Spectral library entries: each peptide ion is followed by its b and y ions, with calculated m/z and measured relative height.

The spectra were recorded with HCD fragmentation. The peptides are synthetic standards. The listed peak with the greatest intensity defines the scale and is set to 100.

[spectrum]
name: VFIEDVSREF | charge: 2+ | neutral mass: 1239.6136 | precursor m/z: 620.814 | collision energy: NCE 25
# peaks
166.086:6(y1)  247.144:76(b2)  295.129:2(y2)
360.228:15(b3)  451.230:6(y3)  473.753:2(b8^2+)
489.271:5(b4)  497.746:18(y8^2+)  538.262:29(y4)
571.280:7(y9^2+)  604.298:6(b5)  637.330:16(y5)
703.366:2(b6)  752.357:48(y6)  881.400:89(y7)
946.499:8(b8)  994.484:100(y8)  1075.542:6(b9)
1141.552:13(y9)

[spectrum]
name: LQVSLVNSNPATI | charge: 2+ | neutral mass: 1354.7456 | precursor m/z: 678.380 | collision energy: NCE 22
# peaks
132.102:18(y1)  233.150:100(y2)  242.150:74(b2)
304.187:6(y3)  341.218:46(b3)  401.239:80(y4)
428.250:14(b4)  515.282:12(y5)  541.334:30(b5)
602.314:12(y6)  640.403:58(b6)  716.357:42(y7)
754.446:10(b7)  815.426:18(y8)  841.478:12(b8)
928.510:6(y9)  955.521:58(b9)  1015.542:12(y10)
1123.611:46(b11)  1224.658:12(b12)

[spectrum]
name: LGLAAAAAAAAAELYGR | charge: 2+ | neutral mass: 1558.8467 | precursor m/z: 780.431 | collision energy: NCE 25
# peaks
171.113:3(b2)  175.119:4(y1)  232.140:24(y2)
284.197:26(b3)  355.234:27(b4)  395.204:23(y3)
426.271:41(b5)  497.308:59(b6)  508.288:19(y4)
568.345:60(b7)  637.330:26(y5)  638.836:1(y14^2+)
639.382:56(b8)  695.378:1(y15^2+)  708.367:54(y6)
710.420:43(b9)  779.405:75(y7)  781.457:31(b10)
850.442:90(y8)  852.494:16(b11)  921.479:100(y9)
923.531:6(b12)  992.516:96(y10)  1052.573:6(b13)
1063.553:88(y11)  1134.590:65(y12)  1165.658:3(b14)
1205.627:37(y13)  1276.664:11(y14)  1328.721:2(b15)

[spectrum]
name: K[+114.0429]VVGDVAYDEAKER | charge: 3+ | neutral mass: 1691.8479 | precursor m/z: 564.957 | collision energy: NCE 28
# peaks
175.119:4(y1)  252.150:2(y4^2+)  304.162:3(y2)
307.169:1(b5^2+)  316.672:3(y5^2+)  342.214:15(b2)
374.185:5(y6^2+)  392.222:2(b7^2+)  432.257:5(y3)
441.282:12(b3)  455.717:17(y7^2+)  491.235:11(y8^2+)
503.294:12(y4)  540.770:12(y9^2+)  598.283:5(y10^2+)
613.330:10(b5)  626.794:43(y11^2+)  632.336:11(y5)
676.328:100(y12^2+)  712.399:15(b6)  725.862:14(y13^2+)
747.363:26(y6)  759.875:1(b13^2+)  783.436:19(b7)
910.427:21(y7)  946.499:1(b8)  981.464:11(y8)
1061.526:1(b9)  1080.532:1(y9)  1252.580:2(y11)

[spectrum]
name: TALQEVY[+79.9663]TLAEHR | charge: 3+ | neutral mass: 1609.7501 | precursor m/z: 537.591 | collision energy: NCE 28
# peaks
173.092:88(b2)  175.119:21(y1)  256.632:6(y4^2+)
286.176:15(b3)  312.178:39(y2)  414.235:5(b4)
441.220:39(y3)  485.213:35(y7^2+)  512.258:86(y4)
534.747:30(y8^2+)  599.269:44(y9^2+)  625.342:24(y5)
642.346:6(b6)  663.298:42(y10^2+)  719.840:100(y11^2+)
726.389:42(y6)  755.359:18(y12^2+)  969.419:49(y7)
1068.487:21(y8)  1197.530:20(y9)

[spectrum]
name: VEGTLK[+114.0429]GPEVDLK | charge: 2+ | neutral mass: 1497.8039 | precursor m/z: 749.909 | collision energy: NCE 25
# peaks
147.113:10(y1)  229.118:11(b2)  260.197:22(y2)
286.140:6(b3)  375.224:13(y3)  387.187:8(b4)
474.292:4(y4)  500.271:13(b5)  556.819:10(y9^2+)
607.343:7(y10^2+)  635.854:42(y11^2+)  700.388:27(y6)
742.409:36(b6)  757.409:100(y7)  799.431:10(b7)
999.547:41(y8)  1025.526:4(b9)  1112.631:18(y9)
1124.595:14(b10)  1213.679:4(y10)  1239.622:17(b11)
1270.700:17(y11)  1352.706:5(b12)

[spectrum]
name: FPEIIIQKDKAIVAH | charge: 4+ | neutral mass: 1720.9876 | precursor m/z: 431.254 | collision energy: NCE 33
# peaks
156.077:100(y1)  220.137:2(y4^2+)  245.128:8(b2)
319.703:3(y6^2+)  326.182:23(y3)  374.171:14(b3)
374.893:2(y10^3+)  377.216:2(y7^2+)  412.587:1(y11^3+)
439.266:10(y4)  441.264:11(y8^2+)  487.255:10(b4)
493.296:1(y13^3+)  505.293:9(y9^2+)  510.303:11(y5)
525.647:8(y14^3+)  561.835:18(y10^2+)  600.339:4(b5)
618.377:11(y11^2+)  638.398:6(y6)  674.919:7(y12^2+)
739.440:5(y13^2+)  753.425:8(y7)  881.520:6(y8)
1009.579:3(y9)  1122.663:3(y10)

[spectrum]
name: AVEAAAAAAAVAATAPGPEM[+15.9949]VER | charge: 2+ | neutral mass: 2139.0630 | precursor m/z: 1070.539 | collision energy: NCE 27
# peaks
175.119:3(y1)  442.230:4(b5)  513.267:8(b6)
584.304:14(b7)  655.341:21(b8)  726.378:32(b9)
776.361:2(y6)  797.415:37(b10)  833.382:3(y7)
896.484:29(b11)  930.435:100(y8)  967.521:19(b12)
1001.472:28(y9)  1102.520:23(y10)  1139.605:3(b14)
1173.557:29(y11)  1244.594:32(y12)  1343.662:17(y13)
1414.699:12(y14)  1485.737:10(y15)  1556.774:6(y16)
1627.811:3(y17)

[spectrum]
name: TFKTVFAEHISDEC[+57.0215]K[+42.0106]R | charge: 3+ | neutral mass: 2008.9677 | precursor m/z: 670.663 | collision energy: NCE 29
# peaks
175.119:9(y1)  249.123:13(b2)  377.218:6(b3)
478.266:10(b4)  505.255:7(y3)  531.274:26(b9^2+)
543.753:19(y8^2+)  577.334:2(b5)  587.816:5(b10^2+)
608.275:5(y9^2+)  631.332:5(b11^2+)  634.298:23(y4)
643.793:13(y10^2+)  717.328:32(y11^2+)  749.325:20(y5)
766.862:27(y12^2+)  817.386:78(y13^2+)  836.357:100(y6)
881.433:56(y14^2+)  924.483:13(b8)  949.441:41(y7)
1061.542:3(b9)  1086.500:16(y8)  1215.542:8(y9)
1286.579:2(y10)

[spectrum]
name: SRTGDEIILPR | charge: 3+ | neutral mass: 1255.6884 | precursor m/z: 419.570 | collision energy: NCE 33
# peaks
175.119:25(y1)  244.140:4(b2)  249.674:1(y4^2+)
272.172:48(y2)  323.643:2(b6^2+)  385.256:54(y3)
402.210:3(b4)  498.340:100(y4)  517.237:64(b5)
611.424:8(y5)  646.279:100(b6)  759.363:21(b7)
872.447:3(b8)

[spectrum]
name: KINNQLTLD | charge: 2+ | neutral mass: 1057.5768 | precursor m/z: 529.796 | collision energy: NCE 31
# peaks
134.045:25(y1)  242.186:7(b2)  247.129:84(y2)
299.669:18(b5^2+)  348.177:10(y3)  406.735:47(b7^2+)
598.331:47(b5)  711.415:45(b6)  812.462:100(b7)
925.547:13(b8)

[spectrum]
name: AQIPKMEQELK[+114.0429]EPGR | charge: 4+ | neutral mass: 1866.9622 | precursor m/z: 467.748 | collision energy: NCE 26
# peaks
165.100:9(y3^2+)  175.119:5(y1)  200.103:70(b2)
232.140:4(y2)  313.187:12(b3)  329.193:65(y3)
350.690:10(y5^2+)  407.233:7(y6^2+)  410.240:1(b4)
444.219:1(y10^3+)  458.236:33(y4)  463.742:9(b8^2+)
470.919:1(b11^3+)  471.754:2(y7^2+)  486.917:3(y11^3+)
513.933:5(b12^3+)  519.268:100(y12^3+)  528.263:4(b9^2+)
535.783:3(y8^2+)  556.963:68(y13^3+)  584.805:2(b10^2+)
599.649:2(y14^3+)  600.304:5(y9^2+)  665.825:5(y10^2+)
700.374:19(y5)  729.872:7(y11^2+)  770.395:2(b12^2+)
778.398:29(y12^2+)  813.458:3(y6)  942.500:2(y7)
1055.519:2(b9)

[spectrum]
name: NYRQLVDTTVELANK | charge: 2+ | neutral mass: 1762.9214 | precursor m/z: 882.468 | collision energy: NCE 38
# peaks
147.113:30(y1)  261.156:58(y2)  278.114:5(b2)
332.193:32(y3)  434.215:8(b3)  445.230:6(b7^2+)
445.277:7(y4)  495.754:9(b8^2+)  562.273:8(b4)
574.320:7(y5)  675.357:24(b5)  774.436:34(y7)
889.453:100(b7)  990.510:19(y9)  1091.548:32(b9)
1190.616:10(b10)  1319.659:58(b11)

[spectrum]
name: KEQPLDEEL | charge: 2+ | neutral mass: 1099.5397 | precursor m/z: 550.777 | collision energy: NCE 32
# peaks
132.102:100(y1)  258.145:9(b2)  261.145:8(y2)
386.203:75(b3)  483.256:4(b4)  596.340:37(b5)
711.367:59(b6)  715.351:29(y6)  840.410:75(b7)
969.452:69(b8)